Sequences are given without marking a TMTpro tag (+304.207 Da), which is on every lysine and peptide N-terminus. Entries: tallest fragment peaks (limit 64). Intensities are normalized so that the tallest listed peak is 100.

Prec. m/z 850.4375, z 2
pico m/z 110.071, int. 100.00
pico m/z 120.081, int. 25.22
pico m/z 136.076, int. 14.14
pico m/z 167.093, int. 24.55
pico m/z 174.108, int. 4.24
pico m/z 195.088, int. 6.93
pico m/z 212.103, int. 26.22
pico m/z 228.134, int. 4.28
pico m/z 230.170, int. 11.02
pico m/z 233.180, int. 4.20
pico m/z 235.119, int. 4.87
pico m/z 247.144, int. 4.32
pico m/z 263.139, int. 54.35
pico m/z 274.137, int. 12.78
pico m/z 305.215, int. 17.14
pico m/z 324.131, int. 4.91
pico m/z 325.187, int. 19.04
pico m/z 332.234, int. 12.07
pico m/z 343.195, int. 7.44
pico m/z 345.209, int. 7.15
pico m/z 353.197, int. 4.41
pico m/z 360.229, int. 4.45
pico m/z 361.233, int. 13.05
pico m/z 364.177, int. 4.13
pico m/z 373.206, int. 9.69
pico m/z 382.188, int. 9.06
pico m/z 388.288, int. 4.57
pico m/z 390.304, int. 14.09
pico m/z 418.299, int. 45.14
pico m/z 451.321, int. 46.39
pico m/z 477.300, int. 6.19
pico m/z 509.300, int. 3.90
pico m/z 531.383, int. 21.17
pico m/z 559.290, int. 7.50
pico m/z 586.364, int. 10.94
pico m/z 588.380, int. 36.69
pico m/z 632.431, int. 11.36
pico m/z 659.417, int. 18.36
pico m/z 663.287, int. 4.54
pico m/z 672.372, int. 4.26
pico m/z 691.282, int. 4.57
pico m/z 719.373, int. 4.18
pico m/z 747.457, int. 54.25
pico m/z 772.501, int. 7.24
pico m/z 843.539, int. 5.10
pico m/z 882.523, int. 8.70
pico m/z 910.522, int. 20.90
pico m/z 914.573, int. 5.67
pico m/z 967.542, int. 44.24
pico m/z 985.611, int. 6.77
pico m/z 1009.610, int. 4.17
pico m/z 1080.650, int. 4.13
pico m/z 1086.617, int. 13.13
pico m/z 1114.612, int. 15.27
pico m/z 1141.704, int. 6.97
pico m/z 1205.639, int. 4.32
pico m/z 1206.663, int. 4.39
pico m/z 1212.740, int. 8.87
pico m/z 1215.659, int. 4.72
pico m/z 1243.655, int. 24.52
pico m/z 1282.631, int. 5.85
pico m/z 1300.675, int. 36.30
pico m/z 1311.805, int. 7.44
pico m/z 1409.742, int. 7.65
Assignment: ILTDYGFEGHPF
ID confidence: 0.99
Modified residues: only the fixed ones; Formula: C75[13C]7H115N15[15N]2O22; Monoisotopic mass: 1698.8578 Da; Precursor error: +1.5 ppm; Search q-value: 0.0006; Species: Mus musculus; Termini: one end was not made by the enzyme; Order not shown by the fragments: P11-F12
Annotation: y2 (263.139) | b1 (418.299) | b2 (531.383) | b3 (632.431) | b4 (747.457) | b5 (910.522) | b6 (967.542) | b7 (1114.612) | b8 (1243.655) | b9 (1300.675) | b10^2 (719.373) | y3-18 (382.188) | a1 (390.304) | a5 (882.523) | a7 (1086.617) | a8 (1215.659) | internal GH-28 (167.093) | internal GH (195.088) | internal HP (235.119) | internal EGH (324.131) | imm(H) (110.071) | imm(F) (120.081) | imm(Y) (136.076) | whole tag (305.215)

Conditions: This one is from Mus musculus. Sample conditions: strain: C57BL/6J; genotype: wild type; mixed in run: ages 6, 15, 24 and 30 months. Cleavage enzyme: trypsin. Mass spectrometer: Orbitrap Fusion Lumos.